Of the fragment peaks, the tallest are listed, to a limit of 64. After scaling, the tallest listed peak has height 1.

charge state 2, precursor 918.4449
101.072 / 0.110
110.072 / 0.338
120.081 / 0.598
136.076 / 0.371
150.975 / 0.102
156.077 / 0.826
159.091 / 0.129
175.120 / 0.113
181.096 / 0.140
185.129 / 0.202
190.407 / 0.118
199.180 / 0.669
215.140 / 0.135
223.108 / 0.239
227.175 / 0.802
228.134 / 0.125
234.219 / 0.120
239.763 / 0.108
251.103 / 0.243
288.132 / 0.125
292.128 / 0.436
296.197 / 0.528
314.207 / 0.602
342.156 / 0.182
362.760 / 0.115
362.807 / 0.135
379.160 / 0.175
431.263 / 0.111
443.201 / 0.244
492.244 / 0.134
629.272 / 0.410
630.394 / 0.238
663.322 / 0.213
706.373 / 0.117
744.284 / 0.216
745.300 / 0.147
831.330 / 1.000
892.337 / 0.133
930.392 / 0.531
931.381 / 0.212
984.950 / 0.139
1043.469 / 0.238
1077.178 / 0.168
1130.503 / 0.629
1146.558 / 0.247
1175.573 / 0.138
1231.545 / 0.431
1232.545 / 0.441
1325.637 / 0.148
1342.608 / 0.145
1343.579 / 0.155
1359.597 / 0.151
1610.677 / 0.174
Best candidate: LLSYQTSLVSDGETWH, confident
Theoretical neutral mass: 1834.8737 Da
Explained intensity: 71%
Bond coverage: 13 of 15
From protein: D-3-phosphoglycerate dehydrogenase (PHGDH, O43175)
Observed mass: 1834.875 Da
Residues the ladder does not order: G12-E13
Assigned peaks:
101.072,Imm-Q
110.072,Imm-H
136.076,Imm-Y
156.077,y1
159.091,Imm-W
199.180,a2
223.108,internal SY-CO
227.175,b2
251.103,internal SY
288.132,internal TW
292.128,internal YQ
296.197,b3-H2O
314.207,b3
342.156,y2
379.160,internal SYQ
443.201,y3
492.244,internal LSYQ
629.272,y5
706.373,b6
744.284,y6
831.330,y7
930.392,y8
1043.469,y9
1130.503,y10
1231.545,y11
1232.545,y11 iso1
1342.608,y12-NH3
1359.597,y12

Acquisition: The specimen is from Homo sapiens. Recorded for this sample: material: formalin-fixed paraffin-embedded tumor tissue; clinical group: diffuse large B-cell lymphoma; mixed: patient tumor and super-SILAC cell line standard; extract: tryptic peptides, strong anion exchange fractionation. Peptide fragmentation: HCD.